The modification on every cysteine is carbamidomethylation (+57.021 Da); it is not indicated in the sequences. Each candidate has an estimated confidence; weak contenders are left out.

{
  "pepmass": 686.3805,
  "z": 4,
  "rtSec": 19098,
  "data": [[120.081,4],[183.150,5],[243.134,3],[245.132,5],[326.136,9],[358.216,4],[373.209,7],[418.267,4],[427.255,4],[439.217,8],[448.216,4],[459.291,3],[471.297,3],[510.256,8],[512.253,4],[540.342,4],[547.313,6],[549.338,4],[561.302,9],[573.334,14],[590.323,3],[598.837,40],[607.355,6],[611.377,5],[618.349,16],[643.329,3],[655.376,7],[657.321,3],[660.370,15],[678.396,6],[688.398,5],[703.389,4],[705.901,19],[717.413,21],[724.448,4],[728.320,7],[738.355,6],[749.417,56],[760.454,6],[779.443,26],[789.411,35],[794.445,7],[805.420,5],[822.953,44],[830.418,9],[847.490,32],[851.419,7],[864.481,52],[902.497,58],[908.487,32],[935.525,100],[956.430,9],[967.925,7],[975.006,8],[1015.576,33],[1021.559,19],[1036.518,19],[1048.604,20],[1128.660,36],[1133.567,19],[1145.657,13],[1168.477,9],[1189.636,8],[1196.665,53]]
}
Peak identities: y4 418.267, y5 547.313, y8 830.418, y11 1196.665, y11 2+ 598.837, y12 2+ 655.376, y13 2+ 705.901, y14 2+ 749.417, y15 2+ 822.953, b4 427.255, b5 540.342, y11-NH3 2+ 590.323, imm. F 120.081
ID: ALLEILAASSEFSTLPLRPGEEGTLK (probable, 90%)
Molecular formula: C123H204N30O40
Calculated monoisotopic mass: 2741.4851 Da
Explained intensity: 25%
Bond coverage: 10 of 25
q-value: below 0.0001
Source protein: Putative activating signal cointegrator 1 complex subunit 3 family 1 ASCC3L1 (BN1205_063760, A0A125YK31)
Taxon: Toxoplasma gondii
Measured neutral mass: 2741.493 Da
Apparently also in the isolation window: LMLLLEVISGER [z=2] - b2 245.132, b3 358.216, y4 448.216, b4 471.297, y5 561.302, y6 660.370, y7 789.411, y8 902.497, y9 1015.576, y10 1128.660

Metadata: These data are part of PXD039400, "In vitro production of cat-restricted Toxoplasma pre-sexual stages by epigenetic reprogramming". Species listed for the study: Homo sapiens and Toxoplasma gondii RH. The sample: strain: RH AP2XII-1 mAID / AP2XI-2 mAID; material: infected human foreskin fibroblast cells; genotype: AP2XII-1 and AP2XI-2 conditional double knockdown (auxin-inducible degron); treatment: indole-3-acetic acid (AP2 depletion); time: 48 h; medium: DMEM with 10% fetal bovine serum. Proteins were cut into peptides with trypsin. Recorded on Q Exactive HF.